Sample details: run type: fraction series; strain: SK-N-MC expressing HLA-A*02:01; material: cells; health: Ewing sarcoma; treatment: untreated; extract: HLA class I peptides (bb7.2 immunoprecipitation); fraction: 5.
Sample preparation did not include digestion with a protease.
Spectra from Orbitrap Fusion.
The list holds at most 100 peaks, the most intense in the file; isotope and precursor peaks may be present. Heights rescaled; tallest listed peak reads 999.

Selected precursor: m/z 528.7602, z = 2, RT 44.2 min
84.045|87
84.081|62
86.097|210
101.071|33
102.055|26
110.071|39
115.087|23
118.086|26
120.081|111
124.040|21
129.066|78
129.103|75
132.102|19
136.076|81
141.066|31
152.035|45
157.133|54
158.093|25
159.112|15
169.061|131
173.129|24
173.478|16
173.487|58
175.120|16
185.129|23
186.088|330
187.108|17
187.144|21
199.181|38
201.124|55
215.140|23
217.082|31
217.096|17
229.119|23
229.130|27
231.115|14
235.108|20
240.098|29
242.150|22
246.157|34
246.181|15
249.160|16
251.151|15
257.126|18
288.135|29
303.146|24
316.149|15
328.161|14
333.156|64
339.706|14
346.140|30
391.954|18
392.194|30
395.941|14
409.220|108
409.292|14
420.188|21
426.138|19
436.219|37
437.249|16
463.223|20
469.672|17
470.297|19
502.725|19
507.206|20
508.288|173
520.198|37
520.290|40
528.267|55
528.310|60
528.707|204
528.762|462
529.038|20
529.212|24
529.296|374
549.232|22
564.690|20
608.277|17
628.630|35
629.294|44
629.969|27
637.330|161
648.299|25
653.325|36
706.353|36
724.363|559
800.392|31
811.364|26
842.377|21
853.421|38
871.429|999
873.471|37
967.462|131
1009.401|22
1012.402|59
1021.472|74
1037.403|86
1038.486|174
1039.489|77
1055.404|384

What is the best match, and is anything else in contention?
GQFSEVYRA (confidence 99%)

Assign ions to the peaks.
871.429 = y7 | 724.363 = y6 | 528.762 = precursor²⁺ | 186.088 = b2 | 508.288 = y4 | 637.330 = y5 | 169.061 = b2-NH3 | 967.462 = b8 | 120.081 = Imm-F | 409.220 = y3 | 84.045 = Imm-E-H2O | 136.076 = Imm-Y | 333.156 = b3 | 201.124 = internal EV-CO | 853.421 = y7-H2O | 436.219 = y7²⁺ | 706.353 = y6-H2O | 246.157 = y2 | 101.071 = Imm-Q | 217.082 = internal SE | 392.194 = y3-NH3 | 229.130 = y2-NH3 | 102.055 = Imm-E | 811.364 = b7 | 158.093 = a2 | 648.299 = b6 | 229.119 = internal EV | 549.232 = b5 | 420.188 = b4 | 235.108 = internal FS | 217.096 = internal FS-H2O | 316.149 = internal SEV

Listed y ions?
y2, y3, y4, y5, y6 and y7.

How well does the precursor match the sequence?
That is an error of +2.1 ppm, since the calculated m/z is 528.7591.

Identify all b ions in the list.
b2, b3, b4, b5, b6, b7 and b8.

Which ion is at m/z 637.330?
The ion y5 gives the peak at m/z 637.330; it corresponds to the last 5 residues (EVYRA), charge 1+.